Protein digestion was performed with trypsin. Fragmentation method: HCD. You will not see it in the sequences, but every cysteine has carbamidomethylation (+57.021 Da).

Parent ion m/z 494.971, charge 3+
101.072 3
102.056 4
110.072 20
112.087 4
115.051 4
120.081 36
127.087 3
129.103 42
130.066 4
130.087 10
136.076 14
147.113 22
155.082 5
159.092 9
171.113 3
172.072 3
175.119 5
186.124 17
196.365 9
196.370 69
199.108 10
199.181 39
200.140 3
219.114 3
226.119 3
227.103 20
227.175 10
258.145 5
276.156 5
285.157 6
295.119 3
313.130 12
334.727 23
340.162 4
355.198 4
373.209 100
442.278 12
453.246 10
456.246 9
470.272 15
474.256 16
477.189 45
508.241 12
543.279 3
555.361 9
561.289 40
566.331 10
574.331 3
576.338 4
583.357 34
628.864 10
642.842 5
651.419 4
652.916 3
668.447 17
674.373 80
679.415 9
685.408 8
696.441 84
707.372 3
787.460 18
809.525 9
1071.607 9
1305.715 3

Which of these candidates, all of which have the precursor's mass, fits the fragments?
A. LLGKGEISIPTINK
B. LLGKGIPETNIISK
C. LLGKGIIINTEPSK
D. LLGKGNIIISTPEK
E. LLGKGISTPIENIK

Answer: D (LLGKGNIIISTPEK).

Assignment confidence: 0.99
Fragment ions: {"147.113": "y1", "276.156": "y2", "373.209": "y3", "474.256": "y4", "561.289": "y5", "674.373": "y6", "787.460": "y7", "1071.607": "y10", "628.864": "y12^2+", "685.408": "y13^2+", "227.175": "b2", "583.357": "b6", "696.441": "b7", "809.525": "b8", "129.103": "y1-18", "130.087": "y1-17", "258.145": "y2-18", "355.198": "y3-18", "456.246": "y4-18", "543.279": "y5-18", "566.331": "b6-17", "679.415": "b7-17", "199.181": "a2", "555.361": "a6", "668.447": "a7", "171.113": "internal-LG", "172.072": "internal-GN", "186.124": "internal-GK", "199.108": "internal-TP", "227.103": "internal-PE", "285.157": "internal-GNI", "102.056": "imm. E"}